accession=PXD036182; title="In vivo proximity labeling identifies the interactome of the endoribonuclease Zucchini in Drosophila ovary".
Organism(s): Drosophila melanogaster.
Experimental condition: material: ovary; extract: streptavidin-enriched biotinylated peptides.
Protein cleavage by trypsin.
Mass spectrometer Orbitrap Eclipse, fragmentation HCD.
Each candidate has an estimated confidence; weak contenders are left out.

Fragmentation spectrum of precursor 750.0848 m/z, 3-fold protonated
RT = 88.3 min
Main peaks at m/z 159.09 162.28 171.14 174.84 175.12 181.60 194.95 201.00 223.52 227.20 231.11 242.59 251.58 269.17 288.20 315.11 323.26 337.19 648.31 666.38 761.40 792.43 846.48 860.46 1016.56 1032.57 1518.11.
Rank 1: VAGTITTLQFLSGVVLMNDIR - 0.90
Calculated mass: 2247.2297 Da | Matched intensity: 35% | Backbone bonds with an ion: 7 of 20 | From protein: Sugar transporter SWEET (Dmel\CG7272, Q9VUN8) | Residues: 18-38 | Organism: Drosophila melanogaster | Order taken from the database: V1-F10, L11-S12, G13-V14, M17-D19
Peak annotations: 175.12: y1, 288.20: y2, 648.31: y5, 761.40: y6, 860.46: y7, 1016.56: y9, 1032.57: b10